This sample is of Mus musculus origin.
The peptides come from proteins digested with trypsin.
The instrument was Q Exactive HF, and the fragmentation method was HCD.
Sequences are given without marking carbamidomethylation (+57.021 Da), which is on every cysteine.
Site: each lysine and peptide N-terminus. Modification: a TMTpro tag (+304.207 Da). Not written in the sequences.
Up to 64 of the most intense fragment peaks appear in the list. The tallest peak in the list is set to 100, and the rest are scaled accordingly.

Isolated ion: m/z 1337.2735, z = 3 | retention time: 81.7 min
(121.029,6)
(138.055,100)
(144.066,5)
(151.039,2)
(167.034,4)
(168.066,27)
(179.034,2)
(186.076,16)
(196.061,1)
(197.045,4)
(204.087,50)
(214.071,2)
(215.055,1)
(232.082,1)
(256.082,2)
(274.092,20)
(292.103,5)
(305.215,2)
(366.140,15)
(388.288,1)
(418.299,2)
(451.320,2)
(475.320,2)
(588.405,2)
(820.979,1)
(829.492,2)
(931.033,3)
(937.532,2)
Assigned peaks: y1 (451.320) | b1 (418.299) | b2 (475.320) | b3 (588.405) | b6 (937.532) | ox HexNAc fragment (138.055) | ox HexNAc fragment (144.066) | ox HexNAc-2H2O (168.066) | ox HexNAc-H2O (186.076) | ox HexNAc (204.087) | ox NeuAc-H2O (274.092) | ox NeuAc (292.103) | ox HexHexNAc (366.140) | Y0++ (829.492) | Y1++ (931.033) | tag ion (305.215)
First choice: LGIYADVGNK carrying about 2352 Da of N-glycan of unsettled composition
Assignment confidence: highly likely, 90%